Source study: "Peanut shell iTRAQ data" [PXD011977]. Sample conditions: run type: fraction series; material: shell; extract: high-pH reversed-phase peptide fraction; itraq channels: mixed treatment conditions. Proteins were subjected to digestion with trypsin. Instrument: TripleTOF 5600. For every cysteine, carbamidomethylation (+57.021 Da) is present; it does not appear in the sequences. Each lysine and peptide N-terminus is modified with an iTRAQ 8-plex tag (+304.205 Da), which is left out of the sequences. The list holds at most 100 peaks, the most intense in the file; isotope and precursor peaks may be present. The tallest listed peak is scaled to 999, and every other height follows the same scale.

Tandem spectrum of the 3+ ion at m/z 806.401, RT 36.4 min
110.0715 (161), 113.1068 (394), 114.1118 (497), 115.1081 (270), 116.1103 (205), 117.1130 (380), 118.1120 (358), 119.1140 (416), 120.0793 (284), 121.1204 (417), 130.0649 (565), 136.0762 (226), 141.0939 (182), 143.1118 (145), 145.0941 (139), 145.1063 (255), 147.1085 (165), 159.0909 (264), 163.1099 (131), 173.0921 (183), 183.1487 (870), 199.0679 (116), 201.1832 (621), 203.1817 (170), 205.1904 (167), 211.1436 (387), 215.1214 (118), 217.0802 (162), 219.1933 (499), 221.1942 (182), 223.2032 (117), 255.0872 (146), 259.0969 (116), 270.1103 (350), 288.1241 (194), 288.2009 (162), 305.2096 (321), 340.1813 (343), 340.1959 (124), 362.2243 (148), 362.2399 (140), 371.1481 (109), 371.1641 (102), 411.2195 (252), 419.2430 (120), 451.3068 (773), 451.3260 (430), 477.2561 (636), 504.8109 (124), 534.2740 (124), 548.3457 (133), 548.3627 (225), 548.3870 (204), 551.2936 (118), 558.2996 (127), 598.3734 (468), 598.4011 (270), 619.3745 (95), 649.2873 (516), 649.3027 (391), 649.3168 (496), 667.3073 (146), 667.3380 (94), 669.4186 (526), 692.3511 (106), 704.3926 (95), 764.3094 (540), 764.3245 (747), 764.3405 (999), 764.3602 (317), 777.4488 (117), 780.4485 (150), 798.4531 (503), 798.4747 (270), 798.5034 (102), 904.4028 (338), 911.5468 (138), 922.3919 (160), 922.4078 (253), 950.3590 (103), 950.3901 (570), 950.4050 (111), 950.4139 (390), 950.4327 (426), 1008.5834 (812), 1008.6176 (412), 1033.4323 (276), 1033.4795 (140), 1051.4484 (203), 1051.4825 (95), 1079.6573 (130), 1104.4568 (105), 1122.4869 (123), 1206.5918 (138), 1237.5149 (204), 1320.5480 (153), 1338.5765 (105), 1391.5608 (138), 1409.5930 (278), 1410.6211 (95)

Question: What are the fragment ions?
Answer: 451.3260 y1, 598.3734 y2, 669.4186 y3, 798.4747 y4, 911.5468 y5, 1008.6176 y6, 504.8109 y6^2, 1079.6573 y7, 362.2399 b1, 477.2561 b2, 534.2740 b3, 649.3027 b4, 764.3405 b5, 950.4139 b6, 1051.4484 b7, 1122.4869 b8, 1237.5149 b9, 1338.5765 b10, 1409.5930 b11, 780.4485 y4-H2O, 1033.4323 b7-H2O, 1320.5480 b10-H2O, 411.2195 int APIE, 159.0909 imm. W, 305.2096 tag ion, 113.1068 reporter, 114.1118 reporter, 115.1081 reporter, 116.1103 reporter, 117.1130 reporter, 118.1120 reporter, 119.1140 reporter, 121.1204 reporter

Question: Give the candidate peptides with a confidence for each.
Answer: GDGDN[Deamidated]WTADTAPIEAFK
Posterior probability: 99%